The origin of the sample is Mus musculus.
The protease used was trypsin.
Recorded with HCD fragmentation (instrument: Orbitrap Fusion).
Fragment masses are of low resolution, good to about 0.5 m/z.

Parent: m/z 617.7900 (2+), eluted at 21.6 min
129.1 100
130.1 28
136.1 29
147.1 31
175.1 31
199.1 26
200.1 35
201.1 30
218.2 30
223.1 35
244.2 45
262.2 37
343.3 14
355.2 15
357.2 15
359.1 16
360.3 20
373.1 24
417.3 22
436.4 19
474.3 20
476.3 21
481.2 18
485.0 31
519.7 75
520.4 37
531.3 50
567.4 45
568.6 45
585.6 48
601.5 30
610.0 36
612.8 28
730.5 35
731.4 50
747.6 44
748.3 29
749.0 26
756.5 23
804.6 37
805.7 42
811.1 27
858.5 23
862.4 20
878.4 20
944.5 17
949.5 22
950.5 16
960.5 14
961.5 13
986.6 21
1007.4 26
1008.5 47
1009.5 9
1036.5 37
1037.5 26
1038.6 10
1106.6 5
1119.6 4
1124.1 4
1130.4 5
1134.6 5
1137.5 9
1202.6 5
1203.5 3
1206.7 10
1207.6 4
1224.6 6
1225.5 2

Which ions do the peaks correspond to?
175.1 -> y1; 262.2 -> y2; 474.3 -> y4; 531.3 -> y5; 731.4 -> y7; 862.4 -> y8; 949.5 -> y9; 1036.5 -> y10; 567.4 -> y11^2; 199.1 -> b2; 373.1 -> b4; 858.5 -> b9; 359.1 -> y3-H2O; 357.2 -> y7-H2O^2; 355.2 -> b4-H2O; 476.3 -> a5; 950.5 -> y9+i; 1037.5 -> y10+i

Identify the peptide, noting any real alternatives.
{"TPSSMSLGPDSR": "99%"}

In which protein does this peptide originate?
Ninein-like protein (Ninl, Q6ZQ12), residues 875 to 886.

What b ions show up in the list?
b2, b4 and b9.

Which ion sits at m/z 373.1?
At m/z 373.1 the ion is b4, which denotes the first 4 residues (TPSS), charge 1+.